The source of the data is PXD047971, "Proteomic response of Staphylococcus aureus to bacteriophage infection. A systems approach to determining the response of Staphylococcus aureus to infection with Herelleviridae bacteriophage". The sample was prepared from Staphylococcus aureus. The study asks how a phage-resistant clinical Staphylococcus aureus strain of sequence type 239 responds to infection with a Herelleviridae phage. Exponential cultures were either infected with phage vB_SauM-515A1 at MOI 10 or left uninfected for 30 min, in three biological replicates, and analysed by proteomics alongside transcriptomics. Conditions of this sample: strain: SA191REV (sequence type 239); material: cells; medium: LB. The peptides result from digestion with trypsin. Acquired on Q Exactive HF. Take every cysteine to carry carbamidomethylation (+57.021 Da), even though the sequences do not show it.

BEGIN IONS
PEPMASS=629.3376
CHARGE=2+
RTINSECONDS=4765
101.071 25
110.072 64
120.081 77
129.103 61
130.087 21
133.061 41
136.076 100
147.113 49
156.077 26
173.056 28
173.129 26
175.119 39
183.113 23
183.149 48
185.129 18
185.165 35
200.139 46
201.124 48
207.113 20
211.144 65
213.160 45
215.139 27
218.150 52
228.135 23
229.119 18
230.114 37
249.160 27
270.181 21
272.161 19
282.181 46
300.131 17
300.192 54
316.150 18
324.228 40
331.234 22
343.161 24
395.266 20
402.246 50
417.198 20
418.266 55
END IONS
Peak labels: 133.061 y1, 173.056 y2-NH3, 101.071 imm. Q, 417.198 b4, 316.150 b3, 300.131 y3-H2O
Matches:
- SDITPIIVTQGN | 50%
- another sequence or form | 50%
Precursor neutral mass: 1256.661 Da